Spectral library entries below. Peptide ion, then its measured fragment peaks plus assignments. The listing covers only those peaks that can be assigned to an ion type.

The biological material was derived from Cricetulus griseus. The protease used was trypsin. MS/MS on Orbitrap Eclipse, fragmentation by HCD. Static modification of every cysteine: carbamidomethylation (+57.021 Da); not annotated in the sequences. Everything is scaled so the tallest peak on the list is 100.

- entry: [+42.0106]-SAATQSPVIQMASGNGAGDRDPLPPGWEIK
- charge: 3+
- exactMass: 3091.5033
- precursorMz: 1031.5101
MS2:
(272.124, 100) (b3),
(826.447, 95) (y7),
(183.076, 80) (b2-H2O),
(1253.132, 71) (y24^2),
(373.173, 66) (b4),
(588.263, 62) (b6),
(355.162, 53) (b4-H2O),
(201.087, 53) (b2),
(1036.584, 45) (y9),
(1155.573, 44) (y22^2 iso1),
(1099.031, 41) (y21^2 iso1),
(1296.647, 37) (y25^2),
(483.221, 30) (b5-H2O),
(570.252, 29) (b6-H2O),
(244.129, 29) (a3),
(969.483, 26) (y19^2 iso1),
(1098.532, 23) (y21^2),
(1155.072, 23) (y22^2),
(1034.502, 22) (y20^2),
(317.146, 22) (internal-TQS),
(1090.519, 19) (y21-NH3^2 iso1),
(230.114, 16) (internal-TQ),
(1352.177, 16) (y26-NH3^2),
(933.461, 16) (y18^2),
(260.197, 16) (y2),
(968.981, 15) (y19^2),
(729.397, 15) (y6),
(567.256, 14) (internal-PPGWE),
(169.134, 13) (internal-PV-CO),
(1288.140, 13) (y25-NH3^2),
(197.129, 13) (internal-PV),
(216.098, 13) (internal-QS),
(1090.025, 13) (y21-NH3^2),
(372.188, 13) (internal-AATQ),
(345.178, 12) (a4)
$$$$
Chance of being right: 0.99